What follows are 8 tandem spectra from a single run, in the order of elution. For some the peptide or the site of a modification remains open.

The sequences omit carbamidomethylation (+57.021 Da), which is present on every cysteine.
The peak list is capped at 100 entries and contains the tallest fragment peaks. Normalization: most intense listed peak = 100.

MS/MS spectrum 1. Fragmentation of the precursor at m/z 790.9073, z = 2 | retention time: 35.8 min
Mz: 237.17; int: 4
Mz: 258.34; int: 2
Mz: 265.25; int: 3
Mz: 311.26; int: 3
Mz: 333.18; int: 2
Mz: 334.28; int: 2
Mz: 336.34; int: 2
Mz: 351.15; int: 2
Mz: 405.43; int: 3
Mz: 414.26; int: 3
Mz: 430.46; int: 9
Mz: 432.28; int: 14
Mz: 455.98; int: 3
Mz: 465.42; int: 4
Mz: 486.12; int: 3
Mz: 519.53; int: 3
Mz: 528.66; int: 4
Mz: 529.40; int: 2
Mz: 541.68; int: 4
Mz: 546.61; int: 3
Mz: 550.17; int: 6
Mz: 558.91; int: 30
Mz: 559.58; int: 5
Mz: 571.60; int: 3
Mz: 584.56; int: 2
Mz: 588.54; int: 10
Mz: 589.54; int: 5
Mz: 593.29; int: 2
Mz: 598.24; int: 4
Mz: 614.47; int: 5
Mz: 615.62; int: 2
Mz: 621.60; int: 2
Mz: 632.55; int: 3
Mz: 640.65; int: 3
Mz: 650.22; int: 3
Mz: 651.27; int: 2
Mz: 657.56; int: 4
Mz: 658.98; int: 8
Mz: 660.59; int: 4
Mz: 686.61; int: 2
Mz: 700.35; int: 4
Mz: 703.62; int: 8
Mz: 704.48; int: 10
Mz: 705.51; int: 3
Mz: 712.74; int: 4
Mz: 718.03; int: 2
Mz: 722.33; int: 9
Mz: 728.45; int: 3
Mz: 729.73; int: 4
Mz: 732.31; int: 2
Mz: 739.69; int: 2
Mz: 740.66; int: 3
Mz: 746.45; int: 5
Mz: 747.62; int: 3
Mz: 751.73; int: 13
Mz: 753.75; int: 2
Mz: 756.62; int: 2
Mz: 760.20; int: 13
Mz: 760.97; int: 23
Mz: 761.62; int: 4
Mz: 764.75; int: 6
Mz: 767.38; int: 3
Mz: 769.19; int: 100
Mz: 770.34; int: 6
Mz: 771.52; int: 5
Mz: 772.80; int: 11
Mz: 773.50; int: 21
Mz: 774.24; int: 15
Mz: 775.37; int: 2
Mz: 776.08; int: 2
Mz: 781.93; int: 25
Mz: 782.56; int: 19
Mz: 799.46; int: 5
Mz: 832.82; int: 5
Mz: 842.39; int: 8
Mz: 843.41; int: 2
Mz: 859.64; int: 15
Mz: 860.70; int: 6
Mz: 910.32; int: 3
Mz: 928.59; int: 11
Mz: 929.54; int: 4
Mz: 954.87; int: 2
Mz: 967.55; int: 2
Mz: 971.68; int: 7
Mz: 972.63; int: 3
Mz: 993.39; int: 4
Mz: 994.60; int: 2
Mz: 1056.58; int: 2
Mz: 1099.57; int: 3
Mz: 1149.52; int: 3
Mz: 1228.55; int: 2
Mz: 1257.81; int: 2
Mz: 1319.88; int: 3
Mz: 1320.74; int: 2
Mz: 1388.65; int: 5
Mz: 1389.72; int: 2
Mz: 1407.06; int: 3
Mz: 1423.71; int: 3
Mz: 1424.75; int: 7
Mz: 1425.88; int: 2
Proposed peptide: TYAEKEAAERVASR, very strong
Peak assignments:
237.17,a2
265.25,b2
333.18,y3
336.34,b3
430.46,y8^2
432.28,y4
465.42,b4
558.91,y10^2
588.54,y5
589.54,y5 13C
593.29,b5
704.48,b6-H2O
722.33,b6
781.93,parent-H2O^2
859.64,y8
860.70,y8 13C
993.39,b9
1149.52,b10
1319.88,b12
1320.74,b12 13C

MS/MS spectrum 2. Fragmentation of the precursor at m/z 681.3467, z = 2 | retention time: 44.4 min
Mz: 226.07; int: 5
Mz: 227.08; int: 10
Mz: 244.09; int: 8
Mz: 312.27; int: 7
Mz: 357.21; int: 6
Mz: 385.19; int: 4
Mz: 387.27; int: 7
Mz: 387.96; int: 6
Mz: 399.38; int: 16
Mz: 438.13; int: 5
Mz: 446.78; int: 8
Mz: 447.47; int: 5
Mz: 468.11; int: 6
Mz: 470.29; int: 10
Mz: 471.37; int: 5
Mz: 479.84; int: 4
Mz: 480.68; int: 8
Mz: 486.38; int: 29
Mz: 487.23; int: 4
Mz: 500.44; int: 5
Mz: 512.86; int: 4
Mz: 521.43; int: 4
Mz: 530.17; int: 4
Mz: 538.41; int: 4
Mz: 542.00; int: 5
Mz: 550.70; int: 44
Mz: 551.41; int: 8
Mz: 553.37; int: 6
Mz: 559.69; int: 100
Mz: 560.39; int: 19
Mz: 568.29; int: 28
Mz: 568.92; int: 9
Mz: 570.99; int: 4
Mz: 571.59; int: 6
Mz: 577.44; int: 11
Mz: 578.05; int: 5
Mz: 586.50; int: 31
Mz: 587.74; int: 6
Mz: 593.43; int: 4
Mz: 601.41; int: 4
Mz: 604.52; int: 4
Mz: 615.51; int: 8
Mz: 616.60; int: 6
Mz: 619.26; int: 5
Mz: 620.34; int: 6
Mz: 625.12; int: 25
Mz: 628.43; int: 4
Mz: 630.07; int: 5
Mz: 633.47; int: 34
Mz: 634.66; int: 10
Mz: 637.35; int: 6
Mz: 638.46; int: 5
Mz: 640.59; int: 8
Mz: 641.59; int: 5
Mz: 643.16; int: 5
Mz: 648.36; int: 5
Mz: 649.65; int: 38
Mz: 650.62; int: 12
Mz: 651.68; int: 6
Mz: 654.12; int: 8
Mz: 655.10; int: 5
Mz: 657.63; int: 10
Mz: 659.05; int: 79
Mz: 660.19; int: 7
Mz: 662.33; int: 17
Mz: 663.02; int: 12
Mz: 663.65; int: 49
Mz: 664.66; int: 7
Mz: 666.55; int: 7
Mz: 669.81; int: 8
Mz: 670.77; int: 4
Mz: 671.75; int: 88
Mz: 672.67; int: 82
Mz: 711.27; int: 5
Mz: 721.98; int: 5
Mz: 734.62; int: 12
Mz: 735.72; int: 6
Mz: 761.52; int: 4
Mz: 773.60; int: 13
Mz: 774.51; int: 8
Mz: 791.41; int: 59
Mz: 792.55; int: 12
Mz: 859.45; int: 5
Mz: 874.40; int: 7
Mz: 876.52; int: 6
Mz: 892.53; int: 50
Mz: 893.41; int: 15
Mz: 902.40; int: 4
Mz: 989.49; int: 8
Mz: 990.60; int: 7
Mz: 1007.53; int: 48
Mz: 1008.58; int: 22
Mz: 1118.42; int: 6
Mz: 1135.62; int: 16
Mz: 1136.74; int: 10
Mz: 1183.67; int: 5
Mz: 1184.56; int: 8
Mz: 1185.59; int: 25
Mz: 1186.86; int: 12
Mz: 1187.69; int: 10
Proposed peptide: LLQDTGTFSSHR, very strong
Peak assignments:
227.08,b2
312.27,y2
399.38,y3
446.78,y8^2
470.29,b4
486.38,y4
487.23,y4 13C
553.37,b5-H2O
568.29,y10^2
571.59,b5
625.12,y11^2
628.43,b6
633.47,y5
634.66,y5 13C
734.62,y6
735.72,y6 13C
791.41,y7
792.55,y7 13C
859.45,b8-NH3
876.52,b8
892.53,y8
893.41,y8 13C
989.49,y9-H2O
1007.53,y9
1008.58,y9 13C
1135.62,y10
1136.74,y10 13C

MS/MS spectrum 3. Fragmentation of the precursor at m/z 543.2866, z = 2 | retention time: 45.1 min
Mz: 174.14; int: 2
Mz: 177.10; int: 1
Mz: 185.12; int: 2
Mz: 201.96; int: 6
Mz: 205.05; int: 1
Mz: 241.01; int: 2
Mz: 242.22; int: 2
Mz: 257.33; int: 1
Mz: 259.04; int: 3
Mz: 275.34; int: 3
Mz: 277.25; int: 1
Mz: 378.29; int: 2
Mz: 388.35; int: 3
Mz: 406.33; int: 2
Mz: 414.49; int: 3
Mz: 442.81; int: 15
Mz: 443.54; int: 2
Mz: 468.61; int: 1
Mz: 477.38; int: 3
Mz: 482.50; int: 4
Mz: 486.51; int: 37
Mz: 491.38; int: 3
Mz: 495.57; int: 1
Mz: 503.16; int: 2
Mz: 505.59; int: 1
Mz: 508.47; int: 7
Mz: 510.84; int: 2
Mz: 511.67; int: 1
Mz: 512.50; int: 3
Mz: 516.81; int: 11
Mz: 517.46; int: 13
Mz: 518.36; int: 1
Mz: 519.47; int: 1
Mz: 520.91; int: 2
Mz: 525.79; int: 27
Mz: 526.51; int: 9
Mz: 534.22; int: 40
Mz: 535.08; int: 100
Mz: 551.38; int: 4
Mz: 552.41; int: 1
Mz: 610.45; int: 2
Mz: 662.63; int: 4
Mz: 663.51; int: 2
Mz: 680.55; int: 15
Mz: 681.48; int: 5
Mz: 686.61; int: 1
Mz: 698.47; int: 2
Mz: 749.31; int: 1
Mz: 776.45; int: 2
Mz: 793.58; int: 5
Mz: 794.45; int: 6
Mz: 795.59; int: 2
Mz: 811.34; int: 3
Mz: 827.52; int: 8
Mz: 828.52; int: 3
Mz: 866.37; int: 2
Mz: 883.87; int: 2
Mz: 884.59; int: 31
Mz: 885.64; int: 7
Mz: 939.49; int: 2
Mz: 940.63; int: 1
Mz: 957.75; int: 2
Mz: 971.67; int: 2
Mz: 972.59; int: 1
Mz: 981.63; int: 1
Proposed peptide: NSGFEYLKK, very strong
Peak assignments:
174.14,a2
185.12,b2-NH3
201.96,b2
242.22,b3-NH3
259.04,b3
275.34,y2
378.29,a4
388.35,y3
414.49,y6^2
442.81,y7^2
486.51,y8^2
517.46,b5-H2O
518.36,b5-H2O 13C
534.22,parent-H2O^2
551.38,y4
552.41,y4 13C
680.55,y5
681.48,y5 13C
794.45,b7-NH3
795.59,b7-NH3 13C
811.34,b7
827.52,y6
828.52,y6 13C
884.59,y7
885.64,y7 13C
939.49,b8
940.63,b8 13C
971.67,y8
972.59,y8 13C

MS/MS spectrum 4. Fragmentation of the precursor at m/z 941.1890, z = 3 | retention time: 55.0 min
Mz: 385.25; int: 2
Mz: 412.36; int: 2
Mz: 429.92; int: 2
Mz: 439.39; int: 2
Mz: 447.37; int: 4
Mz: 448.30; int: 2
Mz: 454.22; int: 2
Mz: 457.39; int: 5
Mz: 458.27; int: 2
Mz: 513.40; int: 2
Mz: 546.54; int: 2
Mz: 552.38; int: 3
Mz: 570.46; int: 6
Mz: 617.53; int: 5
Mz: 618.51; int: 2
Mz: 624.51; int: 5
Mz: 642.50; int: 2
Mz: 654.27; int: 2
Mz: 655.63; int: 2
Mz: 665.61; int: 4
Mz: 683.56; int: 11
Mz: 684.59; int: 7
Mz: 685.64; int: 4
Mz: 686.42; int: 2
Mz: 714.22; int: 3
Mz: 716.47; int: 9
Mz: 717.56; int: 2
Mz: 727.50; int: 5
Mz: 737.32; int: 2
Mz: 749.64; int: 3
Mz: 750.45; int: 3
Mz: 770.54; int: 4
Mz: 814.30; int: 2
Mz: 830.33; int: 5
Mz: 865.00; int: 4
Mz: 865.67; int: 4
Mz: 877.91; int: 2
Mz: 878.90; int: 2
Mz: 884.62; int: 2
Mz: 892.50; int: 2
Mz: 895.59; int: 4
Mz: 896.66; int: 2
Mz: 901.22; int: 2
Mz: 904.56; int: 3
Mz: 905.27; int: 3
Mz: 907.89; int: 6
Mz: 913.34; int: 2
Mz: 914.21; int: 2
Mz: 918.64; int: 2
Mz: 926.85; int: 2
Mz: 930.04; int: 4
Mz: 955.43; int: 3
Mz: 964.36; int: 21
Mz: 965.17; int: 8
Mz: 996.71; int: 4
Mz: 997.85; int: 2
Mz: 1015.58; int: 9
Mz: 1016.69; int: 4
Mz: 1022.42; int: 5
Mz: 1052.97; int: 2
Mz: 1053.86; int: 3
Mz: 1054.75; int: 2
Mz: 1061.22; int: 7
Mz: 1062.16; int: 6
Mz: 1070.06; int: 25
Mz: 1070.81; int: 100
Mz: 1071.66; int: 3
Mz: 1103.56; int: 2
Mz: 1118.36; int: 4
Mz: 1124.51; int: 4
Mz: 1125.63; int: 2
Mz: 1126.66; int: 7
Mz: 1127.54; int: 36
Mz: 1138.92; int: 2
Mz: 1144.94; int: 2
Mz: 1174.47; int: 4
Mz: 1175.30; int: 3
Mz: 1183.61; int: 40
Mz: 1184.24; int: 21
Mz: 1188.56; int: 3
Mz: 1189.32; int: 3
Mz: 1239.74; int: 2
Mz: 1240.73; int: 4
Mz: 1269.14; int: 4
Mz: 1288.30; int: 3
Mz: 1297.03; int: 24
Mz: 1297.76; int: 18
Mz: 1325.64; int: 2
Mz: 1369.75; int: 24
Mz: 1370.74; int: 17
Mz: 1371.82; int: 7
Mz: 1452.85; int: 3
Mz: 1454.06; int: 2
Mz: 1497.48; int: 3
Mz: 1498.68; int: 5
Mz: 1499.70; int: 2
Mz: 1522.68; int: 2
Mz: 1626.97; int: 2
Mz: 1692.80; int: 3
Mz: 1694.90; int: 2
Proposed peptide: TKGGIIIPDTAKEKPQEGEIVAVGSGAR, very strong
Peak assignments:
447.37,y5
448.30,y5 13C
457.39,b5
458.27,b5 13C
552.38,b6-H2O
570.46,b6
617.53,y7
618.51,y7 13C
665.61,b7-H2O
683.56,b7
716.47,y8
717.56,y8 13C
749.64,y15^2
895.59,b9
896.66,b9 13C
964.36,y19^2
996.71,b10
997.85,b10 13C
1015.58,y11
1016.69,y11 13C
1053.86,b20^2
1070.06,y21^2
1127.54,y12-NH3
1138.92,b22^2
1183.61,y23^2
1297.03,y26^2
1369.75,y14
1370.74,y14 13C
1452.85,b14

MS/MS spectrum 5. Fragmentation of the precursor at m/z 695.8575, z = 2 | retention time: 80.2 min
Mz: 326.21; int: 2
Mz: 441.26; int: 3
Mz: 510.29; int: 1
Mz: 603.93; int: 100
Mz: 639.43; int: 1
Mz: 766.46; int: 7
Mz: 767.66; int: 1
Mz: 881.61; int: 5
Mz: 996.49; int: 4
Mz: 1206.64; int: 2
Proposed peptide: LAPLDDPFEFAR, strong
Peak assignments:
441.26,y7^2
510.29,b5
603.93,y10^2
766.46,y6
881.61,y7
996.49,y8
1206.64,y10

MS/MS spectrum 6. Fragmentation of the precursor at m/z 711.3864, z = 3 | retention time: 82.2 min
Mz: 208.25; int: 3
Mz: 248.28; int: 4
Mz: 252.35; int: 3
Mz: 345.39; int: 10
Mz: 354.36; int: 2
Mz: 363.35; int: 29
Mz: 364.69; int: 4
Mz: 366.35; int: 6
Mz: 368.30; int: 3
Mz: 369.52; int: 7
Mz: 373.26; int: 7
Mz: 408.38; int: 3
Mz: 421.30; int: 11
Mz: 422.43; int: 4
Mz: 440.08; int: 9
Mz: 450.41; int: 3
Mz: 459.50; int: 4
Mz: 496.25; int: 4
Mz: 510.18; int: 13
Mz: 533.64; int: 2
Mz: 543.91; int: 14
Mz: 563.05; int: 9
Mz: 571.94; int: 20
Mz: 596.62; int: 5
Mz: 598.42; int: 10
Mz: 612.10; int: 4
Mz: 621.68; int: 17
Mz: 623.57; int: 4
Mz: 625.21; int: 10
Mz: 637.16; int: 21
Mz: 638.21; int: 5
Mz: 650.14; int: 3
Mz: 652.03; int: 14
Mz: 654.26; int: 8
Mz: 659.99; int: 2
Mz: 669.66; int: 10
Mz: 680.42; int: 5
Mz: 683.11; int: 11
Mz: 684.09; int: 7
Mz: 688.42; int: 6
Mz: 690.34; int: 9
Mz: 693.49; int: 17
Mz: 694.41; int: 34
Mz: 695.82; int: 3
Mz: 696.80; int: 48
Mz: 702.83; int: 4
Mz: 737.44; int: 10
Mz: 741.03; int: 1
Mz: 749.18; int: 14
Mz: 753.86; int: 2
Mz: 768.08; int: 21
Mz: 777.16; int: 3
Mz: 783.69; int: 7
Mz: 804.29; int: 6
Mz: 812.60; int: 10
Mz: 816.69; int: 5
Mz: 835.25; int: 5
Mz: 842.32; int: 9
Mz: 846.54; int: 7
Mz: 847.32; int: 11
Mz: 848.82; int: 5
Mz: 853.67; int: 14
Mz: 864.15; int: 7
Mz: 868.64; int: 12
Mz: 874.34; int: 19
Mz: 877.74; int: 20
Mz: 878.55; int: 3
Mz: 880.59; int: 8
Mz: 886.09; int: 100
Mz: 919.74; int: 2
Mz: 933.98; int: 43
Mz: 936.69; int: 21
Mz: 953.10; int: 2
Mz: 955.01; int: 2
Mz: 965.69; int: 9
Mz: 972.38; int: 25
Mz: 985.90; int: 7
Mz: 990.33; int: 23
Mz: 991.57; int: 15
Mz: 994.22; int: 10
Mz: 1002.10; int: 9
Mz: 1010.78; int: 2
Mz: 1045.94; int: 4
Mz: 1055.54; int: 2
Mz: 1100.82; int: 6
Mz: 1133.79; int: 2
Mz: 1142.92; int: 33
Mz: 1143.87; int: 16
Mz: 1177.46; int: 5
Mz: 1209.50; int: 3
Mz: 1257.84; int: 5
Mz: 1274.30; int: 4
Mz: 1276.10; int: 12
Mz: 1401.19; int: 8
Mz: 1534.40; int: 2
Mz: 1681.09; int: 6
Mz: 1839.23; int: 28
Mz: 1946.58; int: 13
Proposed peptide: KGPAPQNLAIPTFSFLSDTK, moderate or KGPAPQNLAIPTFSFISDTK, very weak
Mass alone cannot separate the I and L versions.
Peak assignments, assuming the first:
248.28,y2
345.39,y3-H2O
354.36,b4
363.35,y3
450.41,y4
496.25,b10^2
563.05,y10-H2O^2
571.94,y10^2
693.49,b7
842.32,b16^2
877.74,b9
878.55,b9 13C
933.98,b18-H2O^2
1142.92,y10
1143.87,y10 13C

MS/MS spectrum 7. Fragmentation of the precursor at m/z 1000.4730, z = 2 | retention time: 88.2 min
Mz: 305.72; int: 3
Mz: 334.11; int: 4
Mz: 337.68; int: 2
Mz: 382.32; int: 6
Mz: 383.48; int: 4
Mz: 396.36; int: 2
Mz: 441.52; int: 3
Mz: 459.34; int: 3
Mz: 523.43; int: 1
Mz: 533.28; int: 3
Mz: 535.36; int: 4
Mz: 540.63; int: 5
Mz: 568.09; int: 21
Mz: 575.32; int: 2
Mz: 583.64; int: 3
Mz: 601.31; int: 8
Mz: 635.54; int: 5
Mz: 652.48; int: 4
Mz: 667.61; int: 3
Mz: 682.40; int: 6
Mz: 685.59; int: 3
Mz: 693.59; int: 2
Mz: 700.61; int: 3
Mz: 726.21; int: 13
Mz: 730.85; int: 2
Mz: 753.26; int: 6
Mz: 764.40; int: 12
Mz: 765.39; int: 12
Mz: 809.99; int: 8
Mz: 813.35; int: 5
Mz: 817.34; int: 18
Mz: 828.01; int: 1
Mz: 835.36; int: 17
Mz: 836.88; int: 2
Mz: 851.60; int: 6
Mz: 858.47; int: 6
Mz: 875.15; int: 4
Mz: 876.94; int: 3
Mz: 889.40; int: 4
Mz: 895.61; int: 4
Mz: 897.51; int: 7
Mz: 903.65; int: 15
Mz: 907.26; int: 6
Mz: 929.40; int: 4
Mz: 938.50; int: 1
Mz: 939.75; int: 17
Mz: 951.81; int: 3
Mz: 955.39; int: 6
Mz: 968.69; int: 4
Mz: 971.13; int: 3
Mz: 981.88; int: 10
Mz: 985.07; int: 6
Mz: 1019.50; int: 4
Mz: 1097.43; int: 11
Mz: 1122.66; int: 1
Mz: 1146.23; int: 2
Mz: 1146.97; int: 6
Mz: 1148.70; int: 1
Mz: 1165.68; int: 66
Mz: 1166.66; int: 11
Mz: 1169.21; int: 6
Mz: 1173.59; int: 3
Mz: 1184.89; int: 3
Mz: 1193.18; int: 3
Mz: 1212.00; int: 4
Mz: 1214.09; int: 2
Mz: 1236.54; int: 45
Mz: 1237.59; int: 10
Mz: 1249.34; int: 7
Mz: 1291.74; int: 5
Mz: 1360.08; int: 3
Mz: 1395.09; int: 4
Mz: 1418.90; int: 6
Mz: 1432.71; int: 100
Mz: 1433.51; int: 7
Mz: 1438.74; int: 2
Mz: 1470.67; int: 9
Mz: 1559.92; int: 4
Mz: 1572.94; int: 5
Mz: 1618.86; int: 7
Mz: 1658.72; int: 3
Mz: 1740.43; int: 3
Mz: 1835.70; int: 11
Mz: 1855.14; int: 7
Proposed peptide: SFM(+15.99)WPVAPENYSEWLK, strong
Peak assignments:
382.32,b3
568.09,b4
575.32,y4
764.40,b6
809.99,y13^2
817.34,b7-H2O
835.36,b7
939.75,y7
1165.68,y9
1166.66,y9 13C
1236.54,y10
1237.59,y10 13C
1432.71,y12
1618.86,y13
1835.70,b15-H2O

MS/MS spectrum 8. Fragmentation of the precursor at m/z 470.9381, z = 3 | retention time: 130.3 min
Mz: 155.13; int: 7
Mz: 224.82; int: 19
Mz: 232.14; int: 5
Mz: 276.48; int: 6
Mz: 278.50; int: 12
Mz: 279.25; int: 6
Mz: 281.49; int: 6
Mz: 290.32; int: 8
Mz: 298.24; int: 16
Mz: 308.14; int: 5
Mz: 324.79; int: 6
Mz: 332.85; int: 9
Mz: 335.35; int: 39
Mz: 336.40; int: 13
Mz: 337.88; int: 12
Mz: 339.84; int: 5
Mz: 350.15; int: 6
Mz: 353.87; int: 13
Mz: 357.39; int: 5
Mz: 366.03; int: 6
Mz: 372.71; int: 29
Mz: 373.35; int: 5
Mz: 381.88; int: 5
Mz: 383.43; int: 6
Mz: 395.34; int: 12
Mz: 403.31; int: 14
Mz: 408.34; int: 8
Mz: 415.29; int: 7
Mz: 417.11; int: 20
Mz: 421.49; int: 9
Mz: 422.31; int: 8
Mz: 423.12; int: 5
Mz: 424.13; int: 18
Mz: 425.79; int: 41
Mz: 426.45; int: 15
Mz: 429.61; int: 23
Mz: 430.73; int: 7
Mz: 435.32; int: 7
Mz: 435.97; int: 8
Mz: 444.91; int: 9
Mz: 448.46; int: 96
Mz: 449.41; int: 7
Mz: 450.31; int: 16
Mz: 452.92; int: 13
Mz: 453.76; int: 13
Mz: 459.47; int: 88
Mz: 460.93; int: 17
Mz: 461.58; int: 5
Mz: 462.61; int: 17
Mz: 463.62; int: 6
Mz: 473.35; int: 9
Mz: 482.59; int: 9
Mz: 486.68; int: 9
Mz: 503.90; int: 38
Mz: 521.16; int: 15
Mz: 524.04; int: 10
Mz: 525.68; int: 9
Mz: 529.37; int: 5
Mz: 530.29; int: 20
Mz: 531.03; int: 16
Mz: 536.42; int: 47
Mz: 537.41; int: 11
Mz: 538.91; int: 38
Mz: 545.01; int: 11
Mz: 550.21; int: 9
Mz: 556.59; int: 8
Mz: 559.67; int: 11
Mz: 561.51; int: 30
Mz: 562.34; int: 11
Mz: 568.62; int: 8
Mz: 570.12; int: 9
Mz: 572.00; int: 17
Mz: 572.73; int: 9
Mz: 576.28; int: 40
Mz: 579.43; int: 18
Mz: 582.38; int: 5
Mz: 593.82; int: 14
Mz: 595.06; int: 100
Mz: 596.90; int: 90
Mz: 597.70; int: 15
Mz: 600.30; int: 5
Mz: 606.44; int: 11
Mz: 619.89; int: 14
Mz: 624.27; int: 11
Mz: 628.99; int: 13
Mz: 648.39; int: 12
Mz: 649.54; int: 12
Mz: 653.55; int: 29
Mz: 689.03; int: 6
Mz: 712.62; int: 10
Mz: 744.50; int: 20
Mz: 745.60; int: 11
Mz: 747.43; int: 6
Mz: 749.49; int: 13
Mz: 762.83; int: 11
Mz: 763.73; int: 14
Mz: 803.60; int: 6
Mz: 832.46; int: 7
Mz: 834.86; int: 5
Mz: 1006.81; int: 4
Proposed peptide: HIGIDINSLISTK, weak or HIGIDINSIISTK, weak
Mass alone cannot separate the I and L versions.
Peak assignments, assuming the first:
281.49,y5^2
290.32,b3-H2O
324.79,y6^2
335.35,y3
381.88,y7^2
403.31,b4-H2O
421.49,b4
425.79,b8^2
448.46,y4
449.41,y4 13C
482.59,b9^2
536.42,b5
537.41,b5 13C
538.91,b10^2
561.51,y5
562.34,y5 13C
582.38,b11^2
648.39,y6
649.54,b6

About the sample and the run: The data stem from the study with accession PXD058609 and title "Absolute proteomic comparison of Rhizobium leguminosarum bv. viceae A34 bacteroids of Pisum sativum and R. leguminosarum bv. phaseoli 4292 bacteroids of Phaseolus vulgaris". Bacteroid proteomes of near isogenic Rhizobium leguminosarum strains were compared between pea nodules (bv. viciae A34) and common bean nodules (bv. phaseoli 4292). Absolute protein abundance was measured with a Hi3 spike-in standard, using three biological replicates each run three times. Experimental condition: material: root nodule bacteroids. Digestion was done with trypsin. Instrument = LTQ Orbitrap; fragmentation = CID. The fragment scans are low resolution (about ±0.5 m/z).